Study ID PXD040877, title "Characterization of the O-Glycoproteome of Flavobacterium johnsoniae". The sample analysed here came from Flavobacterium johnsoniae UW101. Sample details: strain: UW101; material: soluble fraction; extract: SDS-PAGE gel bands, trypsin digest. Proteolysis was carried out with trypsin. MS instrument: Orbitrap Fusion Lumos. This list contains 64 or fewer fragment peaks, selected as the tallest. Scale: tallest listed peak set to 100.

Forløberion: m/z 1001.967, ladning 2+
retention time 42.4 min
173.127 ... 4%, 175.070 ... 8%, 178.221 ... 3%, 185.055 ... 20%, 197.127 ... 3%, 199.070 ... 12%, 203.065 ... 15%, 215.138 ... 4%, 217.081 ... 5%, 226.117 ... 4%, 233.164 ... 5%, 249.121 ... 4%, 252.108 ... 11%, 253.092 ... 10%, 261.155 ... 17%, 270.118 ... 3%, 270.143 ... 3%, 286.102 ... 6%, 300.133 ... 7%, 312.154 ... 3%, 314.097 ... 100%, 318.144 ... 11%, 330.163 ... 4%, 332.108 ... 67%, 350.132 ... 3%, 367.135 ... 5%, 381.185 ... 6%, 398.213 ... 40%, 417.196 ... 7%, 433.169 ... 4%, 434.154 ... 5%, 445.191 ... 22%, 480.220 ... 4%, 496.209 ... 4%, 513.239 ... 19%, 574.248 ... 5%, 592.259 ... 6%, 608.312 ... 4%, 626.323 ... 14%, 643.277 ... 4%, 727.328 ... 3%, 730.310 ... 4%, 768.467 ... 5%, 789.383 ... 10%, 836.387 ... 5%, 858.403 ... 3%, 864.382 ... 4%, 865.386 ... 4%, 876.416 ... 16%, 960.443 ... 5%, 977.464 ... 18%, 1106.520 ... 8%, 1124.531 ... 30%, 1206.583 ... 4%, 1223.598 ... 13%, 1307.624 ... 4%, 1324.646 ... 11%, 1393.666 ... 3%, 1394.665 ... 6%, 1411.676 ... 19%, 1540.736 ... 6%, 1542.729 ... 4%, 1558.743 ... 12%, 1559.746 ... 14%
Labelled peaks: y_2 +NK at 261.155, y_3 +H at 398.213, y_4 +D at 513.239, y_5 +L at 626.323, y_6 +Y at 789.383, y_7 +S at 876.416, y_8 +T at 977.464, y_9 +F at 1124.531, y_10 +V at 1223.598, y_11 +T at 1324.646, y_12 +S at 1411.676, y_13 +F at 1558.743, b_2 +DS at 203.065, b_3 +E at 332.108, b_4 +I at 445.191, b_5 +F at 592.259, y_3-NH3 at 381.185, y_4-NH3 at 496.209, y_5-H2O at 608.312, y_7-H2O at 858.403, y_8-NH3 at 960.443, y_9-H2O at 1106.520, y_10-NH3 at 1206.583, y_11-NH3 at 1307.624, y_12-H2O at 1393.666, y_13-H2O at 1540.736, b_2-H2O at 185.055, b_3-H2O at 314.097, b_5-H2O at 574.248, a_2 at 175.070, a_4 at 417.196, internal SE-H2O at 199.070, internal SE at 217.081, internal FT at 249.121, internal HN at 252.108, internal DH at 253.092, internal SEI-H2O at 312.154, internal SEI at 330.163, internal DHN at 367.135, internal LDHN at 480.220, y_13 13C at 1559.746
Interpretation: DSEIFSTVFTSYLDHNK
Chance of being right: 99%
Alternatives: none close
Chemical formula: C90H131N21O31 | Explained intensity: 85% | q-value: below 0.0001 | Source protein: Antitoxin component YwqK of the YwqJK toxin-antitoxin module (Fjoh_0761, A5FLX0) | Organism: Flavobacterium johnsoniae | Order not shown by the fragments: D1-S2, N16-K17